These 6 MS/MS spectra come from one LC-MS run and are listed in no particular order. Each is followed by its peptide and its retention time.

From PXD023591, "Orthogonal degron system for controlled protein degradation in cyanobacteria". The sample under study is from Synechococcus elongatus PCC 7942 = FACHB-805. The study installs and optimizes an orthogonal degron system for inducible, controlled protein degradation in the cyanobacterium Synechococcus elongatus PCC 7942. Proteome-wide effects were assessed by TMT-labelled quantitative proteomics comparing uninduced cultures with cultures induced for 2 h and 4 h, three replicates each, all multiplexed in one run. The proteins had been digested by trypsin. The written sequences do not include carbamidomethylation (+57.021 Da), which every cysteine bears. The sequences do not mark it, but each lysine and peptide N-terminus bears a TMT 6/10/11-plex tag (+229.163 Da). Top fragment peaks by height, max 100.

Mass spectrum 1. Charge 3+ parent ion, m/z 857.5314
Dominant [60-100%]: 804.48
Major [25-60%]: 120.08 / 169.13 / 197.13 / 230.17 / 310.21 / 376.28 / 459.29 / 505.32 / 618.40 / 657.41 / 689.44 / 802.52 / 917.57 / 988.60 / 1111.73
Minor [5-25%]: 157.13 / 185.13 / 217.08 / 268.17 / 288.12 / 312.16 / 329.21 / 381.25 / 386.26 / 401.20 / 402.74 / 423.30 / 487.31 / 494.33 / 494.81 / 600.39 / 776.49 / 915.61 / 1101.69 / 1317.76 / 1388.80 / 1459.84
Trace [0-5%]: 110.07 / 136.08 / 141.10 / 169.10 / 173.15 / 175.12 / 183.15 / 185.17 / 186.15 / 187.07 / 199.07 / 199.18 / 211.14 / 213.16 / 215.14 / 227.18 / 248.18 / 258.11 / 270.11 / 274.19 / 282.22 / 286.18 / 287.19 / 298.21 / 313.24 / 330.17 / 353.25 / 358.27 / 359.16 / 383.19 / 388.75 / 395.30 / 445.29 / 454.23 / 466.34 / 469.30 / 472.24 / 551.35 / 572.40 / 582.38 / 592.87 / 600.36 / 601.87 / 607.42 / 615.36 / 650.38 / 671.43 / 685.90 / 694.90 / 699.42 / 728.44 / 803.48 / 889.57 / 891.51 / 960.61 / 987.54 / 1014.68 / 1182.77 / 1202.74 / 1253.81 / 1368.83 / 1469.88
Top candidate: GVTLGFIALTDAAPVIIALEK (confidence 90%)
Annotation: 120.08 (immonium F); 141.10 (int(AP-CO)); 157.13 (int(IA-CO)); 169.10 (int(AP)); 169.13 (int(PV-CO)); 185.13 (int(IA)); 185.17 (int(VI-CO)); 187.07 (int(DA)); 197.13 (int(PV)); 199.07 (int(TD-H2O)); 199.18 (int(II-CO)); 213.16 (int(VI)); 215.14 (int(TL)); 217.08 (int(TD)); 227.18 (int(II)); 230.17 (whole tag); 258.11 (int(DAA)); 268.17 (int(APV)); 270.11 (int(TDA-H2O)); 286.18 (int(ALT)); 287.19 (b_1); 288.12 (int(TDA)); 298.21 (int(IAL)); 310.21 (int(PVI)); 312.16 (int(LTD-H2O)); 330.17 (int(LTD)); 358.27 (a_2); 359.16 (int(TDAA)); 376.28 (y_1); 381.25 (int(APVI)); 386.26 (b_2); 401.20 (int(ALTD)); 423.30 (int(PVII)); 469.30 (b_3-H2O); 487.31 (b_3); 494.33 (int(PVIIA)); 505.32 (y_2); 572.40 (a_4); 582.38 (b_4-H2O); 600.39 (b_4); 607.42 (int(PVIIAL)); 618.40 (y_3); 657.41 (b_5); 671.43 (y_4-H2O); 689.44 (y_4); 776.49 (a_6); 802.52 (y_5); 804.48 (b_6); 889.57 (a_7); 915.61 (y_6); 917.57 (b_7); 960.61 (a_8); 988.60 (b_8); 1014.68 (y_7); 1101.69 (b_9); 1111.73 (y_8); 1182.77 (y_9); 1202.74 (b_10); 1253.81 (y_10); 1317.76 (b_11); 1368.83 (y_11); 1388.80 (b_12); 1459.84 (b_13); 1469.88 (y_12)
tR = 121.9 min

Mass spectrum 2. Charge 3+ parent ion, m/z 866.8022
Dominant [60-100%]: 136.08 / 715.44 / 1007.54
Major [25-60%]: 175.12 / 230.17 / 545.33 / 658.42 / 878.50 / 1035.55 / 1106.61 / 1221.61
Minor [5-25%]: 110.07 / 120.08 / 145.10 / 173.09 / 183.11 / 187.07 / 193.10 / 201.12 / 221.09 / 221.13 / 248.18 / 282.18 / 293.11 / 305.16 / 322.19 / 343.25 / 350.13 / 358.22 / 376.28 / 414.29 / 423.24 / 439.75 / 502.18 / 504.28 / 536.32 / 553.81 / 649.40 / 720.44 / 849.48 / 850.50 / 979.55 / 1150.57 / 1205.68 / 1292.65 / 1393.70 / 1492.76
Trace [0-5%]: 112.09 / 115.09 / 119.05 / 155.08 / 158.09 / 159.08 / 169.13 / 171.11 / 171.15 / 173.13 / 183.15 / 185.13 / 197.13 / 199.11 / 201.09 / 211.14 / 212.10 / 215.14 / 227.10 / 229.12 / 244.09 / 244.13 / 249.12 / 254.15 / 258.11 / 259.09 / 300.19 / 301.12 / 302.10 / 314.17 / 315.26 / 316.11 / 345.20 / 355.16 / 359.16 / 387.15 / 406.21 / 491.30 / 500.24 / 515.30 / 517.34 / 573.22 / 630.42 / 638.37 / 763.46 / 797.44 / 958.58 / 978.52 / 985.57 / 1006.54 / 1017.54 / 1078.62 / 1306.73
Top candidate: LAMIGYEVVTAADGEEALITFR (confidence 90%)
Annotation: 112.09 (immonium R-NH3); 120.08 (immonium F); 136.08 (immonium Y); 145.10 (int(TA-CO)); 155.08 (int(TA-H2O)); 158.09 (y_1-NH3); 159.08 (int(AD-CO)); 171.11 (int(IG)); 173.09 (int(TA)); 173.13 (int(VT-CO)); 175.12 (y_1); 183.11 (int(VT-H2O)); 185.13 (int(AL)); 187.07 (int(AD)); 193.10 (int(GY-CO)); 197.13 (int(IT-H2O)); 201.09 (int(EA)); 201.12 (int(VT)); 215.14 (int(IT)); 221.09 (int(GY)); 221.13 (int(TF-CO)); 229.12 (int(EV)); 230.17 (whole tag); 244.09 (int(ADG)); 244.13 (int(TAA)); 249.12 (int(TF)); 258.11 (int(AAD)); 259.09 (int(EE)); 282.18 (int(VVT-H2O)); 293.11 (int(YE)); 300.19 (int(VVT)); 302.10 (int(DGE)); 305.16 (y_2-NH3); 314.17 (int(EAL)); 315.26 (a_1); 316.11 (int(GEE)); 322.19 (y_2); 343.25 (b_1); 350.13 (int(GYE)); 359.16 (int(TAAD)); 387.15 (int(GEEA)); 406.21 (y_3-NH3); 414.29 (b_2); 423.24 (y_3); 517.34 (a_3); 536.32 (y_4); 545.33 (b_3); 630.42 (a_4); 649.40 (y_5); 658.42 (b_4); 715.44 (b_5); 720.44 (y_6); 849.48 (y_7); 850.50 (a_6); 878.50 (b_6); 978.52 (y_8); 979.55 (a_7); 1007.54 (b_7); 1017.54 (y_9-H2O); 1035.55 (y_9); 1078.62 (a_8); 1106.61 (b_8); 1150.57 (y_10); 1205.68 (b_9); 1221.61 (y_11); 1292.65 (y_12); 1306.73 (b_10); 1393.70 (y_13); 1492.76 (y_14)
tR = 110.1 min

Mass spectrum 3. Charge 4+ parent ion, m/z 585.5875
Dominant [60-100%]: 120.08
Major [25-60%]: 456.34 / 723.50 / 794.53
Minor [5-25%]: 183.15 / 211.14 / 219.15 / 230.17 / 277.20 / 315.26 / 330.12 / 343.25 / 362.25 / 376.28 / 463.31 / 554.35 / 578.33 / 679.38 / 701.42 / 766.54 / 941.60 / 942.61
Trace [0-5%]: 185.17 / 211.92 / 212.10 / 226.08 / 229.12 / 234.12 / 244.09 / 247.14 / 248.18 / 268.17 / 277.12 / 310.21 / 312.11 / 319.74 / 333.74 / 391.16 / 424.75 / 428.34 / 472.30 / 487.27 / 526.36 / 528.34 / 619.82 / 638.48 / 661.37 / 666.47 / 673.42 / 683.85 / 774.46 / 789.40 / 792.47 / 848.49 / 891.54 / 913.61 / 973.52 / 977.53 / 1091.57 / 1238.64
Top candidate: LPNFFENFPIVLTDSK (confidence 90%)
Annotation: 120.08 (immonium F); 183.15 (int(PI-CO)); 211.14 (int(PI)); 212.10 (int(PN)); 226.08 (int(EN-H2O)); 230.17 (whole tag); 244.09 (int(EN)); 277.12 (int(FE)); 310.21 (int(PIV)); 315.26 (a_1); 343.25 (b_1); 376.28 (y_1); 391.16 (int(FEN)); 463.31 (y_2); 526.36 (a_3); 554.35 (b_3); 578.33 (y_3); 661.37 (y_4-H2O); 673.42 (a_4); 679.38 (y_4); 701.42 (b_4); 774.46 (y_5-H2O); 792.47 (y_5); 848.49 (b_5); 891.54 (y_6); 977.53 (b_6); 1091.57 (b_7); 1238.64 (b_8)
tR = 108.6 min

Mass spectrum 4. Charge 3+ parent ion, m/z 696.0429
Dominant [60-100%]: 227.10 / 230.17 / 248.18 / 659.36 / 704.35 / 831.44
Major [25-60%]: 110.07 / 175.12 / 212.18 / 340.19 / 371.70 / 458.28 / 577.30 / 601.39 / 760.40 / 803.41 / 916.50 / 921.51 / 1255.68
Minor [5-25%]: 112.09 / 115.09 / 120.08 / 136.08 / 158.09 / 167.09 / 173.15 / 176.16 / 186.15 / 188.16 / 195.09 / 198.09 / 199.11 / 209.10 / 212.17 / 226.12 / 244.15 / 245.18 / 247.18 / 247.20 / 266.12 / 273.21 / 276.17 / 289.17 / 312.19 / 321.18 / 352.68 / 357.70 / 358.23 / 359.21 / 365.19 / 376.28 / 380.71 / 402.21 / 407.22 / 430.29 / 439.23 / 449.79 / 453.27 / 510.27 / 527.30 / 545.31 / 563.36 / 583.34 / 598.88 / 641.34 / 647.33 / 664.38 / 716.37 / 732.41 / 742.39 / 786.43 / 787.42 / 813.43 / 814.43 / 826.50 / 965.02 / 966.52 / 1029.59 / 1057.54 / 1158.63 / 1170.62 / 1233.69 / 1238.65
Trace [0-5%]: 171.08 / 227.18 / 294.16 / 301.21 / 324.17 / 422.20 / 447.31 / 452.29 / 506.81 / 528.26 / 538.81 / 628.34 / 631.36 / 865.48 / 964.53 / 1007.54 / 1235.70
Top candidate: EVSNTAPELLVGHAYTR (confidence 99%)
Annotation: 110.07 (immonium H); 112.09 (immonium R-NH3); 136.08 (immonium Y); 158.09 (y_1-NH3); 167.09 (int(GH-CO)); 175.12 (y_1); 195.09 (int(GH)); 199.11 (int(PE-CO)); 209.10 (int(HA)); 227.10 (int(PE)); 227.18 (int(LL)); 230.17 (whole tag); 266.12 (int(GHA)); 276.17 (y_2); 294.16 (int(VGH)); 324.17 (y_5++); 340.19 (int(PEL)); 352.68 (y_6++); 359.21 (b_1); 365.19 (int(VGHA)); 402.21 (y_7++); 422.20 (y_3-NH3); 430.29 (a_2); 439.23 (y_3); 453.27 (int(PELL)); 458.28 (b_2); 510.27 (y_4); 527.30 (b_3-H2O); 545.31 (b_3); 628.34 (y_11++); 631.36 (a_4); 641.34 (b_4-H2O); 647.33 (y_5); 659.36 (b_4); 704.35 (y_6); 732.41 (a_5); 742.39 (b_5-H2O); 760.40 (b_5); 803.41 (y_7); 813.43 (b_6-H2O); 831.44 (b_6); 916.50 (y_8); 1029.59 (y_9); 1057.54 (b_8); 1158.63 (y_10); 1170.62 (b_9); 1238.65 (y_11-NH3); 1255.68 (y_11)
tR = 48.6 min

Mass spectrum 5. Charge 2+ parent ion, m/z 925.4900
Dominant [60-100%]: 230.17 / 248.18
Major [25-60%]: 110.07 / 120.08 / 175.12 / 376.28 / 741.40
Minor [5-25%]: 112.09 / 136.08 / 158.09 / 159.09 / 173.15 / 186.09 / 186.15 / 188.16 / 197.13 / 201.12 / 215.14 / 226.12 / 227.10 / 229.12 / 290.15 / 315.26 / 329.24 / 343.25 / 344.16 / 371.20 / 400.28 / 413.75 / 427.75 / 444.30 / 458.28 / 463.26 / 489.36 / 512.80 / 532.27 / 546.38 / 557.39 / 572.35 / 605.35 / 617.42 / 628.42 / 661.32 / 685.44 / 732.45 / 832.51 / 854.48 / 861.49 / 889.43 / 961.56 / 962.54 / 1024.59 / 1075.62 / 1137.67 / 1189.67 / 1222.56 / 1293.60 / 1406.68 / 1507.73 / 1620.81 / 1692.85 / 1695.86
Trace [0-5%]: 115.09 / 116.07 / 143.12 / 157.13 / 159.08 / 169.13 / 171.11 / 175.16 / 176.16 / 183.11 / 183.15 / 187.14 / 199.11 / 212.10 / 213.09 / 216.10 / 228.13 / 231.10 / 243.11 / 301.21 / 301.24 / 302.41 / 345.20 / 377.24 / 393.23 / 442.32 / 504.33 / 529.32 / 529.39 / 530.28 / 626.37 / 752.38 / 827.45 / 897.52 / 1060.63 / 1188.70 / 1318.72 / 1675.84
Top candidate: LTLAGFEVEEIEDR (confidence 99%)
Annotation: 112.09 (immonium R-NH3); 120.08 (immonium F); 158.09 (y_1-NH3); 175.12 (y_1); 230.17 (whole tag); 290.15 (y_2); 315.26 (a_1); 343.25 (b_1); 444.30 (b_2); 529.39 (a_3); 532.27 (y_4); 557.39 (b_3); 628.42 (b_4); 661.32 (y_5); 685.44 (b_5); 832.51 (b_6); 889.43 (y_7); 961.56 (b_7); 1060.63 (b_8); 1189.67 (b_9); 1222.56 (y_10); 1293.60 (y_11); 1318.72 (b_10); 1406.68 (y_12); 1507.73 (y_13)
tR = 82.3 min

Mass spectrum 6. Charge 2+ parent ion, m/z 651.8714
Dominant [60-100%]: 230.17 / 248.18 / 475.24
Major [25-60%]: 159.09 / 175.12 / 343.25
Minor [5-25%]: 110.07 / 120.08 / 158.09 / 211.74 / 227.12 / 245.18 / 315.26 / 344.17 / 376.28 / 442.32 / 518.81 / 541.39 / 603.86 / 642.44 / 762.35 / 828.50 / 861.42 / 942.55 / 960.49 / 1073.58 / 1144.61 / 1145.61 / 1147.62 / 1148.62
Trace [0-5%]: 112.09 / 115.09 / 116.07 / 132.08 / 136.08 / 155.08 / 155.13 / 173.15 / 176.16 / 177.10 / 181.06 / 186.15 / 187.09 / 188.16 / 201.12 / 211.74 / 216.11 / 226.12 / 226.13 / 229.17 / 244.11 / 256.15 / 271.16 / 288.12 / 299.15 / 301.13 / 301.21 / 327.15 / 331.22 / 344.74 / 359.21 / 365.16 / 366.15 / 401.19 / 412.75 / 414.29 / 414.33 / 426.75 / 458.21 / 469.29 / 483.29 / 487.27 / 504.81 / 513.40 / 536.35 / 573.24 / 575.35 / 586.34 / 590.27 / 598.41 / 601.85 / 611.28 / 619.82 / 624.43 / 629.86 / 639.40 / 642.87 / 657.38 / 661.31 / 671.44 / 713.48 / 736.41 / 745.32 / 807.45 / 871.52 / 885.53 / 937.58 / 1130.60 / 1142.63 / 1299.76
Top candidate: LVVTADGGWR (confidence 99%)
Annotation: 112.09 (immonium R-NH3); 158.09 (y_1-NH3); 159.09 (immonium W); 175.12 (y_1); 201.12 (int(VT)); 216.11 (int(GW-CO)); 230.17 (whole tag); 244.11 (int(GW)); 288.12 (int(TAD)); 301.13 (int(GGW)); 315.26 (a_1); 343.25 (b_1); 344.17 (y_2-NH3); 401.19 (y_3-NH3); 414.33 (a_2); 442.32 (b_2); 458.21 (y_4-NH3); 475.24 (y_4); 513.40 (a_3); 541.39 (b_3); 573.24 (y_5-NH3); 590.27 (y_5); 624.43 (b_4-H2O); 642.44 (b_4); 642.87 (precursor-H2O++); 661.31 (y_6); 713.48 (b_5); 745.32 (y_7-NH3); 762.35 (y_7); 828.50 (b_6); 861.42 (y_8); 885.53 (b_7); 942.55 (b_8); 960.49 (y_9)
tR = 56.3 min